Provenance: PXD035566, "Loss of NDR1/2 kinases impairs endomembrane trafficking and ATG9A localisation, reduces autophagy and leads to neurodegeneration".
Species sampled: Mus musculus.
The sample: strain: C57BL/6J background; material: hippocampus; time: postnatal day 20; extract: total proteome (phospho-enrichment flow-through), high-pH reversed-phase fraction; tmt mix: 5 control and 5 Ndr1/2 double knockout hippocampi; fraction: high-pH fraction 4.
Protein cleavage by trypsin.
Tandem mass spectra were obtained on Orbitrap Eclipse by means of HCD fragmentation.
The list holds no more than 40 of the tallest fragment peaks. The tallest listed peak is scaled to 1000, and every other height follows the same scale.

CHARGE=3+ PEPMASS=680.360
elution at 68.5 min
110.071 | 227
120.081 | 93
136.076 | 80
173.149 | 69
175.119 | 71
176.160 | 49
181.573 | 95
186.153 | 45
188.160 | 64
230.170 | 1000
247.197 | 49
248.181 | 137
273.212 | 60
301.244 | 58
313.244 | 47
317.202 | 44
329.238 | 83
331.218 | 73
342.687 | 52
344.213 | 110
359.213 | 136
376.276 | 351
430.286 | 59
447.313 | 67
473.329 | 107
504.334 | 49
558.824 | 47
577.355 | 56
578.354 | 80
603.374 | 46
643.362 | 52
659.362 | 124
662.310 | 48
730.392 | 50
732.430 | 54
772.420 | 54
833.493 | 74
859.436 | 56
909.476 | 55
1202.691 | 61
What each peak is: y1 at 376.276, y2 at 447.313, y3 at 578.354, b1 at 344.213, b4 at 643.362, b5 at 730.392, b6 at 859.436, y2-NH3 at 430.286, y5-CH4SO at 732.430, cleaved tag at 230.170
Assignment: (tmt)-NLGESEIRDAM(ox)MAK(tmt) - 0.95
PTMs: a TMT 6/10/11-plex tag on the N-terminus, oxidation on M11 and a TMT 6/10/11-plex tag on K14
Calculated monoisotopic mass: 2038.0593 Da
Bond coverage: 7 of 13
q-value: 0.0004
Protein: 26S proteasome non-ATPase regulatory subunit 6 (Psmd6, Q99JI4)
Location: 94-107
Measured neutral mass: 2038.058 Da
Order not shown by the fragments: L2-E4, I7-M11